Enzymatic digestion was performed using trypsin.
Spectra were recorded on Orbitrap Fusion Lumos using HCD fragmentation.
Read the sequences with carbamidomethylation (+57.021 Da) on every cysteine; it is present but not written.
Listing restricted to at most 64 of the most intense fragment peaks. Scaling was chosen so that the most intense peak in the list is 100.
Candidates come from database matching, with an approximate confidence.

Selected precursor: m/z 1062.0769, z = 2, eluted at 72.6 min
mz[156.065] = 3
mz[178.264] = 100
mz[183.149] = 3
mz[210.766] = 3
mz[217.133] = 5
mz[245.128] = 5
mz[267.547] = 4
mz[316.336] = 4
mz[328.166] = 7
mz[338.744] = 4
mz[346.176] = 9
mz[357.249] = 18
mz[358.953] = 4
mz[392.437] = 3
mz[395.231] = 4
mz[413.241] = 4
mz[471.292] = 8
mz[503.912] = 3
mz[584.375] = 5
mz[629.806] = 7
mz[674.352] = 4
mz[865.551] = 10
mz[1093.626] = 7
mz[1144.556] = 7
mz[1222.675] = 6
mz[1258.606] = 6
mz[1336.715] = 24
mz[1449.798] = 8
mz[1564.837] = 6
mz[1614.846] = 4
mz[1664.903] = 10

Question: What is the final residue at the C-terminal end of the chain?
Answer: Lysine (K)

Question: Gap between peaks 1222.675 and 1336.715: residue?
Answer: Observed difference: 114.040. Matching residue: asparagine (N). Residue mass: 114.043.

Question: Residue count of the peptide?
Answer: The peptide is 19 residues long.

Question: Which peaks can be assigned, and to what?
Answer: a2 (217.133); b2 (245.128); b3-H2O (328.166); b3 (346.176); y3 (357.249); internal PTLT (413.241); y4 (471.292); y5 (584.375); b6 (674.352); y8 (865.551); y10 (1093.626); b10 (1144.556); y11 (1222.675); b11 (1258.606); y12 (1336.715); y13 (1449.798); y15 (1664.903)

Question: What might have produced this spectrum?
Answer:
  FPTLTNINENNPALLNPIK [99%]

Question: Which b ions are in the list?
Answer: b2, b3, b6, b10 and b11.

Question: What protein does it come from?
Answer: NADH-ubiquinone oxidoreductase chain 5 (ND5, A0A895G7J6, Papio anubis), residues 437 to 455.

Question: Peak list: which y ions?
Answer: y3, y4, y5, y8, y10, y11, y12, y13 and y15.

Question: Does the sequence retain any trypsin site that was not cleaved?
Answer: No missed cleavages.